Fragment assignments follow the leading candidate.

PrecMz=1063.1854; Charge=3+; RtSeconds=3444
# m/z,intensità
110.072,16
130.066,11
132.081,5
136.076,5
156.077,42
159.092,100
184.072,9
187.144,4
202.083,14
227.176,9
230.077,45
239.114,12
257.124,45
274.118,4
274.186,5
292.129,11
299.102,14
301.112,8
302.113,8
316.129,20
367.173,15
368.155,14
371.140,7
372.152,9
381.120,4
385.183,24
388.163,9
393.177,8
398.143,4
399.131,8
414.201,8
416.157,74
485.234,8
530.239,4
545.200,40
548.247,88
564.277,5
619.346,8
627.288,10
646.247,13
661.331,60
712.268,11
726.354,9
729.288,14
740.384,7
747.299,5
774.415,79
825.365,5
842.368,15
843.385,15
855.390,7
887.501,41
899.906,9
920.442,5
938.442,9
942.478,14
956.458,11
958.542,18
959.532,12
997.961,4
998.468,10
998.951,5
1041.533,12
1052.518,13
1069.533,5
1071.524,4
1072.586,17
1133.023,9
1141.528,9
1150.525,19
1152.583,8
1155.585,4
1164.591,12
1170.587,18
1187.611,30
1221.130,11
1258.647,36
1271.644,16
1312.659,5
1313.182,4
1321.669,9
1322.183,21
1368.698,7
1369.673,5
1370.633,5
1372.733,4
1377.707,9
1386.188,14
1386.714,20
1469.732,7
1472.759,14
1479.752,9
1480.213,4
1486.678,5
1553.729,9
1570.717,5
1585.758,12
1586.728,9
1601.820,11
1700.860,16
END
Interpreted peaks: y1 (156.077); y2 (257.124); y3 (385.183); y4 (548.247); y5 (661.331); y6 (774.415); y7 (887.501); y8 (958.542); y9 (1072.586); y10 (1187.611); y11 (1258.647); y13 (1472.759); y14 (1601.820); y23^2 (1321.669); y24^2 (1386.188); b2 (230.077); b3 (416.157); b4 (545.200); b5 (646.247); b6 (747.299); b12 (1486.678); b20^2 (1150.525); y2-H2O (239.114); y3-H2O (367.173); y3-NH3 (368.155); y4-H2O (530.239); y10-NH3 (1170.587); y20-NH3^2 (1155.585); y23-H2O^2 (1312.659); y23-NH3^2 (1313.182); b3-H2O (398.143); b3-NH3 (399.131); b6-H2O (729.288); b7-H2O (842.368); b15-NH3^2 (899.906); b20-H2O^2 (1141.528); a2 (202.083); a3 (388.163); internal-II (227.176); internal-DW-CO (274.118); internal-YQ (292.129); internal-ADN (301.112); internal-DW (302.113); internal-WE (316.129); internal-ADNA (372.152); internal-YQT (393.177); internal-LADN (414.201); imm H (110.072); imm Y (136.076); imm W (159.092)
Candidate peptides: {"NDWETTIENFHVVETLADNAIIIYQTH with an M+1 precursor": 0.45, "NDWETTIEN[+0.9840]FHVVETLADNAIIIYQTH": 0.40}
Either deamidation, or the instrument picked a heavier isotope.
Species: Homo sapiens

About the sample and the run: The sample originates from Homo sapiens. Fragmentation | HCD.